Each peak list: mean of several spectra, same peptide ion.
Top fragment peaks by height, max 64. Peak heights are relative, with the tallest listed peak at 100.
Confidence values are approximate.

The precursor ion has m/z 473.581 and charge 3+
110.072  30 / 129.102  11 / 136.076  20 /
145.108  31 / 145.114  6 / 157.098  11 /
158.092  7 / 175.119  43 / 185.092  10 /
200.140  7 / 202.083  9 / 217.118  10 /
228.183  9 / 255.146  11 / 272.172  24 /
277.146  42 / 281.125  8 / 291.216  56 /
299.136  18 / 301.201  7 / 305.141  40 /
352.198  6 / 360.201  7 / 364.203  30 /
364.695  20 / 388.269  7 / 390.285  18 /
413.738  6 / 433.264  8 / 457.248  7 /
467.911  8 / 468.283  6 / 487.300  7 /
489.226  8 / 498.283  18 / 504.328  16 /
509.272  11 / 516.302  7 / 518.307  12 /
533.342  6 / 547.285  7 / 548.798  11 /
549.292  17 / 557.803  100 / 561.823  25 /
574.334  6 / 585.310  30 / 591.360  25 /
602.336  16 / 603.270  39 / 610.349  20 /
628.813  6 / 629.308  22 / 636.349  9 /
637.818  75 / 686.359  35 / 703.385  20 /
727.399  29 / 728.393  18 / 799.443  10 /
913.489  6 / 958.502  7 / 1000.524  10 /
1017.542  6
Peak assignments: 175.119 = y1 | 272.172 = y2 | 602.336 = y5 | 703.385 = y6 | 352.198 = y6++ | 1017.542 = y9 | 509.272 = y9++ | 557.803 = y10++ | 305.141 = b1 | 489.226 = b3 | 603.270 = b4 | 158.092 = y1-NH3 | 255.146 = y2-NH3 | 498.283 = y4-NH3 | 585.310 = y5-NH3 | 686.359 = y6-NH3 | 799.443 = y7-NH3 | 913.489 = y8-NH3 | 457.248 = y8-NH3++ | 1000.524 = y9-NH3 | 548.798 = y10-H2O++ | 549.292 = y10-NH3++ | 277.146 = a1 | 467.911 = prec-NH3+++ | 157.098 = int PS-CO | 185.092 = int PS | 202.083 = int SN | 281.125 = int PSN-H2O | 299.136 = int PSN | 145.108 = intact tag
Peptide call: [iTRAQ4plex]-C[Carbamidomethyl]PSNLTSSRPR (very strong, 99%)
Formula: C54[13C]3H99N20[15N]O19S | Explained intensity: 53% | Species: Plasmodium falciparum | Order not fixed by the main ion series: S7-R9

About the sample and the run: Material from Plasmodium falciparum was analysed. Acquired with HCD fragmentation.